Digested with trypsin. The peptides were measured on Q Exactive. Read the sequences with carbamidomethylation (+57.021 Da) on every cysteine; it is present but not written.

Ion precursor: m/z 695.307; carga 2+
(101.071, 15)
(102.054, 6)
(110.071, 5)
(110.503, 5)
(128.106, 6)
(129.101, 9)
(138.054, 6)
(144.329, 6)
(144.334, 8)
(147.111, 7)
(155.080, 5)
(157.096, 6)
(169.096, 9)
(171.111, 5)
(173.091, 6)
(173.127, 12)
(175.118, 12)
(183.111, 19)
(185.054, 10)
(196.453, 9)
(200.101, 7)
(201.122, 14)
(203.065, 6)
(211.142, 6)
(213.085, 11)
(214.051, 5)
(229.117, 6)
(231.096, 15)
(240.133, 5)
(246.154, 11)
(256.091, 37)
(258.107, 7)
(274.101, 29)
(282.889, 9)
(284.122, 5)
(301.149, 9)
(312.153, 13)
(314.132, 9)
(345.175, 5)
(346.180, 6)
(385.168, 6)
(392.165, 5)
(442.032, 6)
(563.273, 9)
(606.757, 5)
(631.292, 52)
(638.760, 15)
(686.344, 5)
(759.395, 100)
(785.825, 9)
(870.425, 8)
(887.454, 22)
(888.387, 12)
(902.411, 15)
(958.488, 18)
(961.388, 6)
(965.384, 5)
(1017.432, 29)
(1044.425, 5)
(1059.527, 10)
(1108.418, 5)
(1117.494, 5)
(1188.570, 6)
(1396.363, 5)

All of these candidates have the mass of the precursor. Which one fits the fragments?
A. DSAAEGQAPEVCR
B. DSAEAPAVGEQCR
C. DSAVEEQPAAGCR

C.

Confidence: 0.99
Identified fragments: y6+ (631.292); b3-H2O+ (256.091); y9+ (1017.432); b3+ (274.101); Q immonium (101.071); y8+ (888.387); y1+ (175.118); b2-H2O+ (185.054); int. AAG (200.101); E immonium (102.054); b2+ (203.065); y3+ (392.165); int. PAA (240.133)
Probable second peptide in the scan: VTETAQPVSTEAR, charge 2, m/z 694.85; its peaks: b2+ (201.122); y2+ (246.154); y5+ (563.273); y7+ (759.395); y8+ (887.454); y9+ (958.488); y10+ (1059.527); y11+ (1188.570)